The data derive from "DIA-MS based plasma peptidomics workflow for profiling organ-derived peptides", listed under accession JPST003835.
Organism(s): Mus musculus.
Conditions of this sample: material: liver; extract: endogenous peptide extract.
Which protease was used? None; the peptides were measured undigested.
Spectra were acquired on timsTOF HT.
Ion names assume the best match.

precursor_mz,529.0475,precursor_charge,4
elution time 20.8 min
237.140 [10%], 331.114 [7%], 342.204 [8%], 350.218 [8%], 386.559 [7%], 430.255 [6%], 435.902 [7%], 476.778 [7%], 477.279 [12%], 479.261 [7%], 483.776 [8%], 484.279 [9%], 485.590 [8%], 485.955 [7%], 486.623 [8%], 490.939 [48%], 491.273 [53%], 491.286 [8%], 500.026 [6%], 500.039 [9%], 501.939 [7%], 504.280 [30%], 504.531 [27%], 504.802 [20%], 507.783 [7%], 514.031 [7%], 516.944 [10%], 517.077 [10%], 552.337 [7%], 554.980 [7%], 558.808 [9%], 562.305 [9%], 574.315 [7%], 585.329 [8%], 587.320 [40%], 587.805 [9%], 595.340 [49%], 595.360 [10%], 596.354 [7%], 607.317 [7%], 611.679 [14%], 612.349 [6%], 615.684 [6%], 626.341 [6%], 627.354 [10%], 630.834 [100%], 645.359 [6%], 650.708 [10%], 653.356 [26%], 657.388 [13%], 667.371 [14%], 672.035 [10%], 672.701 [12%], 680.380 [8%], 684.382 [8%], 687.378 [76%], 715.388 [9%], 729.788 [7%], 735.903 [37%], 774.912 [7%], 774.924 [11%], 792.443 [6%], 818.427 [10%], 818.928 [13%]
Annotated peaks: y10++ (595.340); y13++ (774.912); y13+++ (516.944); y14++ (818.427); y16+++ (626.341); y17+++ (672.035); y17++++ (504.280); b3 (350.218); b7-NH3 (792.443); y17++++ isotope (504.531); y14++ isotope (818.928)
Proposed sequence: VHLKSPFDPDNKRVKGIY, fairly confident, 90%
Modifications: none; Error: +6.1 ppm; Matched intensity: 18%; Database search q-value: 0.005; Protein: Sarcosine dehydrogenase, mitochondrial (Sardh, Q99LB7); Position in protein: 902-919; Organism: Mus musculus